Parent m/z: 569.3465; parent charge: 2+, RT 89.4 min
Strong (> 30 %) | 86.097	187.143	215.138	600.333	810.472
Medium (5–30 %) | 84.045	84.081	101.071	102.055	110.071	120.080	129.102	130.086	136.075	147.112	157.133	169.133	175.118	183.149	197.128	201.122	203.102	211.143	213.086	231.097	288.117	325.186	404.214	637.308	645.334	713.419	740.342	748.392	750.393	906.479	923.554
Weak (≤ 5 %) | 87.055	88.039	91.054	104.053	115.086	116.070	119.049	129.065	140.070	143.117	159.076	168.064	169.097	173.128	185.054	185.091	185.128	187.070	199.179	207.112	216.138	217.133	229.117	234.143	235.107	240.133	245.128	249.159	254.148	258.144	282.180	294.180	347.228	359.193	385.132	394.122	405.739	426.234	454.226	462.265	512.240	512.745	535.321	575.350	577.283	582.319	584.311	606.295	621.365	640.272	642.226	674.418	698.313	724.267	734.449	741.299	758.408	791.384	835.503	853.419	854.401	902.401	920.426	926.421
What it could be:
1. TLLPLPVGAEK [almost certain]
Modified residues: none | Molecular formula: C53H92N12O15 | Calculated mass: 1136.6805 Da | Error: -1.8 ppm | Backbone bonds with an ion: 6 of 10 | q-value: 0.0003 | Neutral mass: 1136.678 Da
Marked peaks:
* 147.11 = y1
* 404.21 = y4
* 600.33 = y6
* 713.42 = y7
* 810.47 = y8
* 405.74 = y8²⁺
* 923.55 = y9
* 215.14 = b2
* 129.10 = y1-H2O
* 130.09 = y1-NH3
* 258.14 = y2-H2O
* 582.32 = y6-H2O
* 197.13 = b2-H2O
* 187.14 = a2
* 101.07 = internal-GA-CO
* 129.07 = internal-GA
* 183.15 = internal-LP-CO
* 211.14 = internal-LP
* 254.15 = internal-PVG
* 325.19 = internal-PVGA
* 454.23 = internal-PVGAE
* 535.32 = internal-PLPVGA
* 84.05 = imm. E-H2O
* 84.08 = imm. K-NH3
* 86.10 = imm. L/I
* 102.06 = imm. E

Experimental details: The origin of the sample is Mytilus edulis. Proteolysis was carried out with trypsin. Data were collected on Q Exactive.